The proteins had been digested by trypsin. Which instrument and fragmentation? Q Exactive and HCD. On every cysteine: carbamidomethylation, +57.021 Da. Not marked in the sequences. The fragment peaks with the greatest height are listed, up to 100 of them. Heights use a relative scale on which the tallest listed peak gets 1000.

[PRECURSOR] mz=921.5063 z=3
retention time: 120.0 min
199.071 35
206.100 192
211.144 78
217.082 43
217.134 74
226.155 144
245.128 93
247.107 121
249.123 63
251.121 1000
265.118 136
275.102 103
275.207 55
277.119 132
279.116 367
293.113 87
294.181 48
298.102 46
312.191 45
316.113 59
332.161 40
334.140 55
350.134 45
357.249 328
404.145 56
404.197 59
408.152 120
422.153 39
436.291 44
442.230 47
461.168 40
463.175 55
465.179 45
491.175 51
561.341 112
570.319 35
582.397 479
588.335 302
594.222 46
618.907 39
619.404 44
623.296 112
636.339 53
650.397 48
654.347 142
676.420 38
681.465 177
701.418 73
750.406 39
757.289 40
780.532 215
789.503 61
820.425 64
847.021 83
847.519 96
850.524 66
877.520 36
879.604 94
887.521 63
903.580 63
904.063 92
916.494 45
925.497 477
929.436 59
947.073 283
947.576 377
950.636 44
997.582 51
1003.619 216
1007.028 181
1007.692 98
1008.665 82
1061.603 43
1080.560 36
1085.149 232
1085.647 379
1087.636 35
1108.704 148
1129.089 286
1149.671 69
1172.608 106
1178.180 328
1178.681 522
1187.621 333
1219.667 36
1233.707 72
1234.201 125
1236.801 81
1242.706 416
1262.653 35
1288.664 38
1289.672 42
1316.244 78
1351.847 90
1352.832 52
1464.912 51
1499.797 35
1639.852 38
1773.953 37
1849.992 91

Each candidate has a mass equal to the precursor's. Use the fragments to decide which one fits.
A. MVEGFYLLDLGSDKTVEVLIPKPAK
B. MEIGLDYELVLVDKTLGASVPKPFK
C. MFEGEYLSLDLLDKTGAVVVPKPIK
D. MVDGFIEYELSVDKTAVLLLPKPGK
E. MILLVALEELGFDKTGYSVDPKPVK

Choose C, MFEGEYLSLDLLDKTGAVVVPKPIK. A count of matched b and y ions gives 1 for A, 2 for B, 25 for C, 1 for D and 2 for E.

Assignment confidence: 99%
Interpreted peaks: 211.144 (internal PI) | 226.155 (internal PK) | 249.123 (internal FE-CO) | 251.121 (a2) | 265.118 (internal EY-CO) | 275.102 (internal EY-H2O) | 277.119 (internal FE) | 279.116 (b2) | 293.113 (internal EY) | 298.102 (internal EGE-H2O) | 316.113 (internal EGE) | 334.140 (internal FEG) | 350.134 (internal GEY) | 357.249 (y3) | 436.291 (internal PKPI) | 465.179 (b4) | 582.397 (y5) | 594.222 (b5) | 618.907 (y12^2+) | 619.404 (y12^2+ isotope) | 676.420 (y13^2+) | 681.465 (y6) | 757.289 (b6) | 780.532 (y7) | 789.503 (y15^2+) | 847.021 (y16^2+) | 847.519 (y16^2+ isotope) | 879.604 (y8) | 947.073 (y18^2+) | 947.576 (y18^2+ isotope) | 950.636 (y9) | 1003.619 (y19^2+) | 1085.149 (y20^2+) | 1085.647 (y20^2+ isotope) | 1108.704 (y11) | 1149.671 (y21^2+) | 1178.180 (y22^2+) | 1178.681 (y22^2+ isotope) | 1233.707 (y23-H2O^2+) | 1234.201 (y23-NH3^2+) | 1236.801 (y12) | 1242.706 (y23^2+) | 1316.244 (y24^2+) | 1351.847 (y13) | 1464.912 (y14)